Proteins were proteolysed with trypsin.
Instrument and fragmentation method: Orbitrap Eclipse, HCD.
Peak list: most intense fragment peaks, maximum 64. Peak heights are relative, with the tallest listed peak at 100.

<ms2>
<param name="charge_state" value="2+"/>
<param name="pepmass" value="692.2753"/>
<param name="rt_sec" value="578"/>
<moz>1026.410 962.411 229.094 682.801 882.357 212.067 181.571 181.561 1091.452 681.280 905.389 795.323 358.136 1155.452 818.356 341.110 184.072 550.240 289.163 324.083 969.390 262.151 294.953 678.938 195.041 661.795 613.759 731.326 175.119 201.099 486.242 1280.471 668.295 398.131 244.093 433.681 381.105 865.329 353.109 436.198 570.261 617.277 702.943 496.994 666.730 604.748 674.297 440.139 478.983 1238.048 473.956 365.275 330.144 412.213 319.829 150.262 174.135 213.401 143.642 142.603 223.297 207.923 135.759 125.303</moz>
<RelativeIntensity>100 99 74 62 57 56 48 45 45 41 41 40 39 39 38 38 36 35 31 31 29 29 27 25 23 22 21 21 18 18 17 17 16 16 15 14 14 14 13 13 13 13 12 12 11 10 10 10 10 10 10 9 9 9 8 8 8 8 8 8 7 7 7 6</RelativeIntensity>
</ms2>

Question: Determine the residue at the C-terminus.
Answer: R = arginine.

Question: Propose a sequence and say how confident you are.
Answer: NNEGSSNMNM(+15.99)NR
Estimated confidence: 0.99

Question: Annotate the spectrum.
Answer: 1026.410 y9, 962.411 y9-CH4SO, 229.094 b2, 882.357 y7, 212.067 b2-NH3, 1091.452 y10-CH4SO, 681.280 y5, 905.389 y8-CH4SO, 795.323 y6, 358.136 b3, 1155.452 y10, 818.356 y7-CH4SO, 341.110 b3-NH3, 550.240 y4, 289.163 y2, 969.390 y8, 731.326 y6-CH4SO, 175.119 y1, 201.099 a2, 486.242 y4-CH4SO, 398.131 b4-NH3, 244.093 internal-NE, 865.329 y7-NH3, 436.198 y3, 330.144 a3

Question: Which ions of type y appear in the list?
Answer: y1, y2, y3, y4, y5, y6, y7, y8, y9 and y10.